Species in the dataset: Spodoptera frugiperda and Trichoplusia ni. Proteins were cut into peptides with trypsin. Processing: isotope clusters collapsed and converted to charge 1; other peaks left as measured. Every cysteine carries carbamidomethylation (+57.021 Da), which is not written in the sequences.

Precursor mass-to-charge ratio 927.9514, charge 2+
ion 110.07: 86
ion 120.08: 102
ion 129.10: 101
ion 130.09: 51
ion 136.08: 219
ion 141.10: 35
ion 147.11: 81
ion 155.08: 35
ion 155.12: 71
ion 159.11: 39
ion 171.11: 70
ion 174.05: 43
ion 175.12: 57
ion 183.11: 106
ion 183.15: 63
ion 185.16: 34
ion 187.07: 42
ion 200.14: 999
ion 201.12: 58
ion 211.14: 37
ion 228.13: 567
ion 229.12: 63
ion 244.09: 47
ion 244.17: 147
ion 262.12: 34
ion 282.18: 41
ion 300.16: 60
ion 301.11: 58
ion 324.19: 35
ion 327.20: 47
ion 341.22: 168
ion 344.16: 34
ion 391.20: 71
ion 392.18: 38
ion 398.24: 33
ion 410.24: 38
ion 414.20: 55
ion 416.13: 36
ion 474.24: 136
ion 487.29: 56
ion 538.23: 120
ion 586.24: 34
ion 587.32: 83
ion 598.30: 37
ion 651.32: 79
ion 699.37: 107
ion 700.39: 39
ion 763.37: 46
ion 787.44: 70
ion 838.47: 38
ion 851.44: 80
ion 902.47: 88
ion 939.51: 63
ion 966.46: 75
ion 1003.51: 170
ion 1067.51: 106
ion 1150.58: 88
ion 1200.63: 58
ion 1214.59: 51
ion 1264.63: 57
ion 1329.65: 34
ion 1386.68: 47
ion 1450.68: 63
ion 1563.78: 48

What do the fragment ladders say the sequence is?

The neutral mass of the precursor (m/z 927.9514, 2+) is 1853.888 Da.

y series, C-terminal end first, starting from the mass of water plus a proton (19.018):
y1 147.11: +128.09 = K
y2 244.17: +97.06 = P
y3 391.20: +147.03 = M(+15.99)
y4 538.23: +147.03 = M(+15.99)
y5 651.32: +113.09 = L/I
y7 851.44: +200.12 = a gap that may be L/I + S, or T + V (this step gives no order)
y8 966.46: +115.02 = D
y9 1067.51: +101.05 = T
y10 1214.59: +147.08 = F
Last y ion to MH+: 640.31 = residues not identified by this step

Series: b; read from: N-terminus; start: a proton (1.007):
b2 228.13: +227.12 = a gap that may be A + R, or L/I + N, or Q + V (this step gives no order)
b3 341.22: +113.09 = L/I
b4 398.24: +57.02 = G

Joining the ladders at b 398.24 and y 1214.59: 243.07 = a gap that may be D + Q, or E + N (this step gives no order)

Reading, N- to C-terminus: <227.12>LG<243.07>FTD<200.12>LM(+15.99)M(+15.99)PK (unresolved stretches are given as masses). L is written for L/I.

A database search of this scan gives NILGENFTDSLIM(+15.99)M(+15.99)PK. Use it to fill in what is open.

227.12: NI, 227.127 by calculation
243.07: EN, 243.086 by calculation
200.12: SL, 200.116 by calculation
Total: 1853.890 Da calculated, 1853.888 Da from the precursor.

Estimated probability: 99%
Fragment assignments: 120.08: immonium F; 129.10: y1-18; 130.09: y1-17; 147.11: y1; 171.11: internal-LG; 183.11: internal-SL-18; 187.07: internal-GE; 200.14: a2; 201.12: internal-SL; 228.13: b2; 244.09: internal-EN; 244.17: y2; 262.12: internal-NF; 300.16: internal-LGE; 301.11: internal-GEN; 324.19: b3-17; 327.20: y3-64; 341.22: b3; 391.20: y3; 398.24: b4; 414.20: internal-LGEN; 474.24: y4-64; 538.23: y4; 587.32: y5-64; 651.32: y5; 787.44: y7-64; 851.44: y7; 902.47: y8-64; 966.46: y8; 1003.51: y9-64; 1067.51: y9; 1150.58: y10-64; 1214.59: y10; 1264.63: y11-64; 1450.68: y13-64; 1563.78: y14-64